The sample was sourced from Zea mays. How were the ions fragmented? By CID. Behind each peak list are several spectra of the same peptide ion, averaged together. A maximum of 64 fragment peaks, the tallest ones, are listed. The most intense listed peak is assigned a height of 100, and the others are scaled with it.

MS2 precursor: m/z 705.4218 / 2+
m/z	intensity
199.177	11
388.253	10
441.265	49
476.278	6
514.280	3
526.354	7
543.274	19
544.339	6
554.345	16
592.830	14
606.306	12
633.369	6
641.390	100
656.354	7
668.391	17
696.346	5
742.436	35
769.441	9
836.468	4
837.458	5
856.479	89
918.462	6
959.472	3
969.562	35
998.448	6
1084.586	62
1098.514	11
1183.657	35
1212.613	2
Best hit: ILVDINTPGVQIK
Confidence: very strong, 99%
Modifications: none
Formula: C64H112N16O19
Theoretical neutral mass: 1408.8290 Da
Intensity explained: 82%
Backbone bonds with an ion: 8 of 12
Peak assignments: y6 = 641.390; y8 = 856.479; y10 = 1084.586; b4 = 441.265; y7 = 742.436; y9 = 969.562; y11 = 1183.657; b6 = 668.391; b5 = 554.345; a2 = 199.177; y3 = 388.253; b7 = 769.441; a5 = 526.354; y9-H2O 2+ = 476.278; y5 = 544.339